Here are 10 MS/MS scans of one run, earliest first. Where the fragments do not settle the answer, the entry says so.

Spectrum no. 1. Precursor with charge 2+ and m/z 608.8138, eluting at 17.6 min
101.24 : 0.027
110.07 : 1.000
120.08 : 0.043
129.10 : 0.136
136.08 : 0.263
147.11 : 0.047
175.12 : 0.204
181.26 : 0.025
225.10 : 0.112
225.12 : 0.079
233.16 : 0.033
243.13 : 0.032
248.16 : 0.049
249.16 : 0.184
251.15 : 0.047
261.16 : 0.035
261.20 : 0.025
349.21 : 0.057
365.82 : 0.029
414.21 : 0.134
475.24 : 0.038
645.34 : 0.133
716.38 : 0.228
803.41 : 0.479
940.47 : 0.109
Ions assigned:
mz,ion
175.12,y1
475.24,y3
645.34,y5
716.38,y6
803.41,y7
940.47,y8
414.21,b3
249.16,a2
225.10,HS internal
251.15,LH internal
110.07,imm. H
136.08,imm. Y
Proposed peptide: YLHSAGIYHR (confidence 45%) / YIHSAGIYHR (confidence 45%)
The sequence fits with Ile and with Leu.

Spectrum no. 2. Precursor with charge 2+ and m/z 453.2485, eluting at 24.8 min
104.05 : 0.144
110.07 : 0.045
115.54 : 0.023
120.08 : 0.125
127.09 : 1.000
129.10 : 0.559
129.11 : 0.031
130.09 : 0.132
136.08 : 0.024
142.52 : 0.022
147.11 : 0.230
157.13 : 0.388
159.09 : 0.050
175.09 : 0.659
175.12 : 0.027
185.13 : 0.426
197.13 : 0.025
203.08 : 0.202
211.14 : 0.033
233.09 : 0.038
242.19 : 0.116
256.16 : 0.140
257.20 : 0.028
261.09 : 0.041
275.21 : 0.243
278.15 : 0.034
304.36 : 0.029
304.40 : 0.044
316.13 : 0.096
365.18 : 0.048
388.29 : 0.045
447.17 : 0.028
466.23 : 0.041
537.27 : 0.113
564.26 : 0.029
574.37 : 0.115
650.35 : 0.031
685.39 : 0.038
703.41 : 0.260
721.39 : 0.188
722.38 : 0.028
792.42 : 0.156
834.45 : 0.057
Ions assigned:
mz,ion
147.11,y1
275.21,y2
388.29,y3
574.37,y4
703.41,y5
834.45,y6
203.08,b2
129.10,y1-H2O
130.09,y1-NH3
257.20,y2-H2O
685.39,y5-H2O
175.09,a2
447.17,MEW internal
104.05,imm. M
159.09,imm. W
Proposed peptide: AMEWLKK (confidence 98%)
Theoretical neutral mass: 904.4841 Da; Matched intensity: 46%

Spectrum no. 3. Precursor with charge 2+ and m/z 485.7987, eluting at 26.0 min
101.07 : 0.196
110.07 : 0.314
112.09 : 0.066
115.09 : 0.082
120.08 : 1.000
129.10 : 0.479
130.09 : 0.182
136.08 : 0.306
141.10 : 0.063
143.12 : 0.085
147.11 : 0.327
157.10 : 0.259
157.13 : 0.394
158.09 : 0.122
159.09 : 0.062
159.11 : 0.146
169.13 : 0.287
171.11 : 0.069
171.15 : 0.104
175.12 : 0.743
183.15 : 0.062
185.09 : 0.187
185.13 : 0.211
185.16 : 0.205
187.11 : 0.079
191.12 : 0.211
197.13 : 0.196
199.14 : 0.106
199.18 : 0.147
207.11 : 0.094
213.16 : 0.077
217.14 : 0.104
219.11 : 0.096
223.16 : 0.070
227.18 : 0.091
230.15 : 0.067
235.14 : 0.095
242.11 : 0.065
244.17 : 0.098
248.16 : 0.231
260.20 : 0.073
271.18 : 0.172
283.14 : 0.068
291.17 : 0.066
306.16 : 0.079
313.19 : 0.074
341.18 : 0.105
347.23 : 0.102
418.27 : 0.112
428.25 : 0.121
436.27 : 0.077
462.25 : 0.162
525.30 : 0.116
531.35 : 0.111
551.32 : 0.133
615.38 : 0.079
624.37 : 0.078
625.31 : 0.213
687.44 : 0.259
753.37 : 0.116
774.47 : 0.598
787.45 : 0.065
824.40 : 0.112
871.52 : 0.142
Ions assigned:
mz,ion
147.11,y1
248.16,y2
347.23,y3
418.27,y4
531.35,y5
687.44,y7
774.47,y8
871.52,y9
436.27,y9++
197.13,b2
341.18,b4
624.37,b7
129.10,y1-H2O
130.09,y1-NH3
230.15,y2-H2O
169.13,a2
313.19,a4
242.11,PSG internal
525.30,PSGVLA internal
Proposed peptide: VPSGVLAVTK (confidence 99%)
Theoretical neutral mass: 969.5859 Da; Matched intensity: 33%

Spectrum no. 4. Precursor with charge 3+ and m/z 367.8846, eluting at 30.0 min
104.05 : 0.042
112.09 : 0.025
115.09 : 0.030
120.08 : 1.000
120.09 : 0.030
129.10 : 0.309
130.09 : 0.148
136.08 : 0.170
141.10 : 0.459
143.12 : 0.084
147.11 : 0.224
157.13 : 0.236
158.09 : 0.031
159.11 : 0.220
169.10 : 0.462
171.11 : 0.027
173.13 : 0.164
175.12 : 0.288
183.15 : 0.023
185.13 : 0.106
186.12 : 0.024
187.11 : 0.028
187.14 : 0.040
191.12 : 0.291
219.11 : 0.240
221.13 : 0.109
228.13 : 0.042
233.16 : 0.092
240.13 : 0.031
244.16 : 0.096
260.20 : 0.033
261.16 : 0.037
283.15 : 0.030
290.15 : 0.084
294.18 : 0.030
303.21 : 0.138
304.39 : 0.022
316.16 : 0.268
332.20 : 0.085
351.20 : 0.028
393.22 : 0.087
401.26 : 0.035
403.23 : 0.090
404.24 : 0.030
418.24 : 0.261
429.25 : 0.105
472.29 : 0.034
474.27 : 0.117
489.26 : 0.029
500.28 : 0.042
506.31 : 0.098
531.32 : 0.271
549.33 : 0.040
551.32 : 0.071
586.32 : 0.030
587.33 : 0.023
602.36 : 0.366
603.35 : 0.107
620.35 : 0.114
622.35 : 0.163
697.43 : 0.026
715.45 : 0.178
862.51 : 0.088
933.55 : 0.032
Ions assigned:
mz,ion
147.11,y1
303.21,y2
418.24,y3
531.32,y4
602.36,y5
715.45,y6
862.51,y7
933.55,y8
169.10,b2
240.13,b3
500.28,b5
129.10,y1-H2O
130.09,y1-NH3
697.43,y6-H2O
141.10,a2
472.29,a5
157.13,LA-CO internal
185.13,LA internal
191.12,AF-CO internal
219.11,AF internal
233.16,FL-CO internal
261.16,FL internal
316.16,PAF internal
332.20,AFL internal
403.23,AFLA internal
429.25,PAFL internal
112.09,imm. R-NH3
120.08,imm. F
Proposed peptide: APAFLALDRK (confidence 99%)
Theoretical neutral mass: 1100.6342 Da; Matched intensity: 68%

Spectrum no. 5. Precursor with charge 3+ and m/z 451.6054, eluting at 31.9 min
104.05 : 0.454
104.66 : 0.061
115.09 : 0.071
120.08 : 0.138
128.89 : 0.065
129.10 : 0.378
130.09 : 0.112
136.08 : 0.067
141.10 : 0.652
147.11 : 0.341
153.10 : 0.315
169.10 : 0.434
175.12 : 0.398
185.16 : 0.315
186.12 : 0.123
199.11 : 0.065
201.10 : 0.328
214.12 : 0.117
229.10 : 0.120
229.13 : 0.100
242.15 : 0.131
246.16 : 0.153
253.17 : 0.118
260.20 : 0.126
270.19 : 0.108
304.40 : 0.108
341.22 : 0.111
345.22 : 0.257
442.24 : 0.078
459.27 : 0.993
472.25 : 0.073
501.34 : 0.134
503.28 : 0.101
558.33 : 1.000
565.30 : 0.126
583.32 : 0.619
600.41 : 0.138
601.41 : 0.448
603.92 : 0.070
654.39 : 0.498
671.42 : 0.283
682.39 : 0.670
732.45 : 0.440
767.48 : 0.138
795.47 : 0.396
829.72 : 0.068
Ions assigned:
mz,ion
175.12,y1
246.16,y2
345.22,y3
459.27,y4
558.33,y5
671.42,y6
270.19,b2
583.32,b5
682.39,b6
795.47,b7
229.13,y2-NH3
442.24,y4-NH3
654.39,y6-NH3
253.17,b2-NH3
565.30,b5-H2O
767.48,a7
186.12,VN-CO internal
214.12,VN internal
Proposed peptide: LRPESVLVNVAR (confidence 99%)
Theoretical neutral mass: 1351.7936 Da; Matched intensity: 51%

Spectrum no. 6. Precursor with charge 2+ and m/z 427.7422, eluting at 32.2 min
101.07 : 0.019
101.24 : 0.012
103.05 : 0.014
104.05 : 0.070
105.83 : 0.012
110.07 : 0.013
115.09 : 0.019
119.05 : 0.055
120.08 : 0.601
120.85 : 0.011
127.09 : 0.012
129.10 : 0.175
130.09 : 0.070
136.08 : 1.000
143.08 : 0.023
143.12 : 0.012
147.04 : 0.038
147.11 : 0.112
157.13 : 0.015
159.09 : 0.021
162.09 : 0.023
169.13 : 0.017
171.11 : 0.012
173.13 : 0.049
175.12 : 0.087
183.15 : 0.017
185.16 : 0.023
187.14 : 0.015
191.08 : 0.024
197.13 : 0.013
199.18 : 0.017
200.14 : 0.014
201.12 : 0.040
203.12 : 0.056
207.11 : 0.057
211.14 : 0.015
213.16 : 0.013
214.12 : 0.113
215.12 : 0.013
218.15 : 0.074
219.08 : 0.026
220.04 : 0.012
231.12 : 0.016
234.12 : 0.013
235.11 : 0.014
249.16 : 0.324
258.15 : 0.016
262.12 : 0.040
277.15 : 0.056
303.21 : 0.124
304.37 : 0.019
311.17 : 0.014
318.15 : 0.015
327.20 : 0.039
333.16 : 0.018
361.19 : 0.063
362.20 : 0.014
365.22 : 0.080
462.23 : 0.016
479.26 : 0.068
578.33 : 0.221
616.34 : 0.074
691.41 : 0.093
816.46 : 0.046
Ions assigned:
mz,ion
147.11,y1
218.15,y2
365.22,y3
479.26,y4
578.33,y5
691.41,y6
277.15,b2
129.10,y1-H2O
130.09,y1-NH3
200.14,y2-H2O
201.12,y2-NH3
462.23,y4-NH3
249.16,a2
185.16,LV-CO internal
213.16,LV internal
214.12,VN internal
234.12,NF-CO internal
262.12,NF internal
327.20,LVN internal
333.16,NFA internal
361.19,VNF internal
120.08,imm. F
136.08,imm. Y
Proposed peptide: YLVNFAK (confidence 95%)
Theoretical neutral mass: 853.4698 Da; Matched intensity: 74%

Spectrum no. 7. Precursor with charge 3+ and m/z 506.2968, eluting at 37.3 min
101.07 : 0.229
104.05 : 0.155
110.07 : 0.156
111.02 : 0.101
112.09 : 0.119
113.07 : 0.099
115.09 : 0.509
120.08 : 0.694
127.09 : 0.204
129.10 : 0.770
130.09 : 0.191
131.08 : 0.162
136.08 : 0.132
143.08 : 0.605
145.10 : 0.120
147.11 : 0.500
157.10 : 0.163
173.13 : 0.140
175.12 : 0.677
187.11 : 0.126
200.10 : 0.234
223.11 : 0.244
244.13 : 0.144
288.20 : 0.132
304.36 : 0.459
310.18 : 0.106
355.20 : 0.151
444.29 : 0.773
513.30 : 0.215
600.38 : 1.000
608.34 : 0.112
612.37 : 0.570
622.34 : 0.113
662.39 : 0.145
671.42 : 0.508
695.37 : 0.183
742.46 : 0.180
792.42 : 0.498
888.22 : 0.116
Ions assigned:
mz,ion
147.11,y1
310.18,y2
608.34,y5
695.37,y6
792.42,y7
513.30,b5
612.37,b6
129.10,y1-H2O
130.09,y1-NH3
355.20,LPSG internal
101.07,imm. Q
136.08,imm. Y
Proposed peptide: KEGVVVLPSGLQYK (confidence 98%)
Theoretical neutral mass: 1515.8661 Da; Matched intensity: 31%

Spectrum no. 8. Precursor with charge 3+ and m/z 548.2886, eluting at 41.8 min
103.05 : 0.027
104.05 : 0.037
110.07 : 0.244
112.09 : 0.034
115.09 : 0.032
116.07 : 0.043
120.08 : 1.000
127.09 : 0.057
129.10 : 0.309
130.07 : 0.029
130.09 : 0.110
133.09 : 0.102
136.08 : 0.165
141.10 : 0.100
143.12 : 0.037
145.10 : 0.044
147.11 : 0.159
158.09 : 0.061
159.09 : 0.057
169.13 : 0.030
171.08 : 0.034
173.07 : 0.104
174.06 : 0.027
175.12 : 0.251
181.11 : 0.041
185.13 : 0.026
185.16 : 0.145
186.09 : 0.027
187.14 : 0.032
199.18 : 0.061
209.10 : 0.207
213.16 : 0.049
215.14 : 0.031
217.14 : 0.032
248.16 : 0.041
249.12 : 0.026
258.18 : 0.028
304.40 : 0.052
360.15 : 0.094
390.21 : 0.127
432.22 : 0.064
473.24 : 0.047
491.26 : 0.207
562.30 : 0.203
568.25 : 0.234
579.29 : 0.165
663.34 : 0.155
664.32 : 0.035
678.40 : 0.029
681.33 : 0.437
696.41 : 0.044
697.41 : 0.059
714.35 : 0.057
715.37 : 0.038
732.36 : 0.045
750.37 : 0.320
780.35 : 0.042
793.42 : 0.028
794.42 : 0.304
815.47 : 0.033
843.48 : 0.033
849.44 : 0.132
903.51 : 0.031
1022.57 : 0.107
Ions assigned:
mz,ion
175.12,y1
390.21,y4
491.26,y5
562.30,y6
663.34,y7
750.37,y8
849.44,y9
209.10,b2
568.25,b5
681.33,b6
794.42,b7
158.09,y1-NH3
732.36,y8-H2O
181.11,a2
185.16,LV-CO internal
213.16,LV internal
360.15,PFD internal
473.24,PFDI internal
110.07,imm. H
112.09,imm. R-NH3
120.08,imm. F
Proposed peptide: HAPFDILVSTATGGTR (confidence 99%)
Theoretical neutral mass: 1641.8475 Da; Matched intensity: 62%

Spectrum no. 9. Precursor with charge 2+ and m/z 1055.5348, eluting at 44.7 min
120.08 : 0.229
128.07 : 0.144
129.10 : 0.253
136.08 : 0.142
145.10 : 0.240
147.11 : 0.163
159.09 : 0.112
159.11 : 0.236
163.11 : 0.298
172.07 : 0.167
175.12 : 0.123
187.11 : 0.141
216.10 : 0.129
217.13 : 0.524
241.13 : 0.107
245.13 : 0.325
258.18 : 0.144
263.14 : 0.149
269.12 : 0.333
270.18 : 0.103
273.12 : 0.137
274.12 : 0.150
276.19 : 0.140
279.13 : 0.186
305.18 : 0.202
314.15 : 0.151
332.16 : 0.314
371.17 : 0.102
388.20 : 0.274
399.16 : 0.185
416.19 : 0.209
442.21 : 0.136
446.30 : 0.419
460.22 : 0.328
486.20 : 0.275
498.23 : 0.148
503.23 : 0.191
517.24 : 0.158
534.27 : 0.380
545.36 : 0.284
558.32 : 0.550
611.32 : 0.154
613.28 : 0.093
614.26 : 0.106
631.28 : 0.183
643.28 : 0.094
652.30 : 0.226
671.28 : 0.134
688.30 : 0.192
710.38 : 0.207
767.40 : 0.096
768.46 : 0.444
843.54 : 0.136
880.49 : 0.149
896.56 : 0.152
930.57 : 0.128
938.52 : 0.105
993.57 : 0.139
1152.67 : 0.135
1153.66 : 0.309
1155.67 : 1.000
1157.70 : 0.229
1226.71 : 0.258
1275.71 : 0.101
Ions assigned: no assignments
Proposed peptide: no reliable match

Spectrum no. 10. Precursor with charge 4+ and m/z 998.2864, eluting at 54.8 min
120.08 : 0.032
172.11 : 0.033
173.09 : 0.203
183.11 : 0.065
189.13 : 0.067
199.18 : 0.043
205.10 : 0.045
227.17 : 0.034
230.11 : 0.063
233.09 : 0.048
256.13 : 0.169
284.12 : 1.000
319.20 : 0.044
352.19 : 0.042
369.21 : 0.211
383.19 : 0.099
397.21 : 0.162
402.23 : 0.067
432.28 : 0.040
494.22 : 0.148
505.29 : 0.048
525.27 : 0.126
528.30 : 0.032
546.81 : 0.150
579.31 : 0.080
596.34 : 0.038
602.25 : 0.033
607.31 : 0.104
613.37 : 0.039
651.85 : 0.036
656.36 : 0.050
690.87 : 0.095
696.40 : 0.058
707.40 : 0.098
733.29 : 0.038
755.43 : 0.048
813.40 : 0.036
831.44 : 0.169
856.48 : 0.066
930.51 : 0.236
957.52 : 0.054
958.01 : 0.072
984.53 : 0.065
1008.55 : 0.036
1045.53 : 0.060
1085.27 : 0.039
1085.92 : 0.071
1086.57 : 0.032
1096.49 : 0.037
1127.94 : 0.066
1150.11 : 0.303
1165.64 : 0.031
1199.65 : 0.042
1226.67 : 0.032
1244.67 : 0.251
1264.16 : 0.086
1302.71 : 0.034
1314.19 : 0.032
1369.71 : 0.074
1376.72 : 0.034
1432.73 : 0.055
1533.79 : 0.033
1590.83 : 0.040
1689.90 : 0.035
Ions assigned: no assignments
Proposed peptide: unknown

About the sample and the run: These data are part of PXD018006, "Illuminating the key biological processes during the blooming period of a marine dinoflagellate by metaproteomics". Material from Prorocentrum donghaiense was analysed. Metaproteomic comparison of field-collected cells of the bloom-forming marine dinoflagellate Prorocentrum donghaiense at non-bloom, mid-bloom and late-bloom stages, asking how high biomass growth is sustained under low CO2 and inorganic nutrients. The deposited runs appear to be high-pH fractions of peptide samples. Sample details: material: cells (field phytoplankton); setting: coastal sea, dinoflagellate bloom area; extract: tryptic peptides, high-pH reversed-phase fraction. The digest was prepared with trypsin. How were the spectra acquired? On Q Exactive HF, using HCD.